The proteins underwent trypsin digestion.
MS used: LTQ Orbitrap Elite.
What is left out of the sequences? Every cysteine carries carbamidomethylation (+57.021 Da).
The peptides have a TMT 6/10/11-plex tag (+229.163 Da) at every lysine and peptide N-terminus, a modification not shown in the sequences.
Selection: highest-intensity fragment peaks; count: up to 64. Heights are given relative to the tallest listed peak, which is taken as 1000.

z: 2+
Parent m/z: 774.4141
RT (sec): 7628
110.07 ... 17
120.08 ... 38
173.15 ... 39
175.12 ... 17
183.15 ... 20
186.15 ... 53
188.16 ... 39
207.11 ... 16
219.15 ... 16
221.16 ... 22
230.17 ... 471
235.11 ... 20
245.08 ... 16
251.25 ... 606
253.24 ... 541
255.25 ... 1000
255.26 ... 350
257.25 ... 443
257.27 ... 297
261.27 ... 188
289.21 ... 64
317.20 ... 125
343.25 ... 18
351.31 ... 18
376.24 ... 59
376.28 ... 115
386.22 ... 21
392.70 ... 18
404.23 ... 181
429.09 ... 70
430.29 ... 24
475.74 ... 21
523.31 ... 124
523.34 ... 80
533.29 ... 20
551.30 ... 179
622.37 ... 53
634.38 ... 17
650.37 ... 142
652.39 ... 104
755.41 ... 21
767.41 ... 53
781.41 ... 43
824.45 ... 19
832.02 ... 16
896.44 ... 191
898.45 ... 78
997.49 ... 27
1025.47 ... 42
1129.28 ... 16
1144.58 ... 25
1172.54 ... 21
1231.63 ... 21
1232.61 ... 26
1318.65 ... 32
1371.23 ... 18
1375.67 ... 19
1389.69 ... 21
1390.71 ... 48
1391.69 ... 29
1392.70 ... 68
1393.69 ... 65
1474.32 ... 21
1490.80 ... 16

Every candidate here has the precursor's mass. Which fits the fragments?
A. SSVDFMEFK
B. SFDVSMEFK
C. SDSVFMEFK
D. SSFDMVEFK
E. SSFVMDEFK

Choice E, SSFVMDEFK. Number of matched b and y ions: 10 for A, 8 for B, 8 for C, 11 for D and 13 for E.

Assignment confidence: confident
What each peak is:
376.28	y1
523.34	y2
652.39	y3
767.41	y4
898.45	y5
1231.63	y8
317.20	b1
404.23	b2
551.30	b3
650.37	b4
781.41	b5
896.44	b6
1025.47	b7
634.38	y3-H2O
386.22	b2-H2O
533.29	b3-H2O
289.21	a1
376.24	a2
523.31	a3
622.37	a4
997.49	a7
120.08	imm F
230.17	intact tag